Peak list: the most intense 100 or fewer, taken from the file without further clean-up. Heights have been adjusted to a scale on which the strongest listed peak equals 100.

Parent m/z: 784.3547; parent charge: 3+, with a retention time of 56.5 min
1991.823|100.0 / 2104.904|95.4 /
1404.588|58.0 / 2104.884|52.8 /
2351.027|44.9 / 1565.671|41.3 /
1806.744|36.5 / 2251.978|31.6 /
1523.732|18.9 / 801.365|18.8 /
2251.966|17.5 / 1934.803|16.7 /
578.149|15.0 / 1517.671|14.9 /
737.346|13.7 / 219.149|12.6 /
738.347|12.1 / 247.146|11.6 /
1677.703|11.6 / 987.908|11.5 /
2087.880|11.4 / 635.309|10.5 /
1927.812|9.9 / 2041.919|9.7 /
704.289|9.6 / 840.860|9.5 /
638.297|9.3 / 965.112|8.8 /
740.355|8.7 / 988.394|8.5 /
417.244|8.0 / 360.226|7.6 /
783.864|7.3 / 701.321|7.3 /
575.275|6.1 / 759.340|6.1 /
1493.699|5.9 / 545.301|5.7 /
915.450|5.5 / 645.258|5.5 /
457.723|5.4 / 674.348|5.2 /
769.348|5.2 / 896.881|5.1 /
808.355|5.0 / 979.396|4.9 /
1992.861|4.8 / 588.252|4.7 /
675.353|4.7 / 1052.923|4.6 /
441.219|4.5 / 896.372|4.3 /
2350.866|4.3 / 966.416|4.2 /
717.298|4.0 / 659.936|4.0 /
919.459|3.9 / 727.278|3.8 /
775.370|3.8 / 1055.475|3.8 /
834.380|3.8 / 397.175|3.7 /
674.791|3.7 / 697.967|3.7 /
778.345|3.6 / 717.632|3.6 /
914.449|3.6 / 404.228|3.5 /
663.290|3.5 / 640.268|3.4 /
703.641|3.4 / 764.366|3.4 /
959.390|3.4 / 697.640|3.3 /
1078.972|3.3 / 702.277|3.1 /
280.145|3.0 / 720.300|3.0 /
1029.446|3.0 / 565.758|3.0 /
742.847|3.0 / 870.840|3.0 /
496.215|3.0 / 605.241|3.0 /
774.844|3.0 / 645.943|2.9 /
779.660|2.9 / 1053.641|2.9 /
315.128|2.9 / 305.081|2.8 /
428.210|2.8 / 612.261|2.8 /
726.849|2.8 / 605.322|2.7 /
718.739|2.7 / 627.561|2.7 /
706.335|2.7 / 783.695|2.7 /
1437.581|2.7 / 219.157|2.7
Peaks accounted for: y3 441.219, y4 588.252, y6 801.365, y7 914.449, y7²⁺ 457.723, y9²⁺ 565.758, y12 1404.588, y13 1517.671, y13²⁺ 759.340, y14 1677.703, y15 1806.744, y16 1934.803, y17 1991.823, y18 2104.904, y19 2251.978, b2 247.146, b3 360.226, b4 417.244, b5 545.301, b6 674.348, b7 834.380, y5-CH4SO 638.297, y16-NH3²⁺ 959.390, y17-NH3²⁺ 987.908, y18-NH3 2087.880, a2 219.149, p-H2O³⁺ 778.345, p 2351.027, internal-GQE 315.128, internal-IGQE 428.210, b6+i 675.353
Proposed sequence: VFIGQEC(cam)IGGC(cam)TDLVNM(ox)HER (prob. 99%)
Mods: carbamidomethylation on C7, carbamidomethylation on C11 and oxidation on M17; Chemical formula: C97H155N29O33S3; Intensity explained: 55%; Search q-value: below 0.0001; Stretches of unproven order: G9-C11, T12-D13, V15-N16, H18-R20

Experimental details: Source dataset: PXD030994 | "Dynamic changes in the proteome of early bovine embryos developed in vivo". The sample derives from Bos taurus. Recorded for this sample: strain: Holstein (donor dams); material: pooled embryos; setting: developed in vivo; time: blastocyst. Digest: trypsin. Data acquired on timsTOF Pro.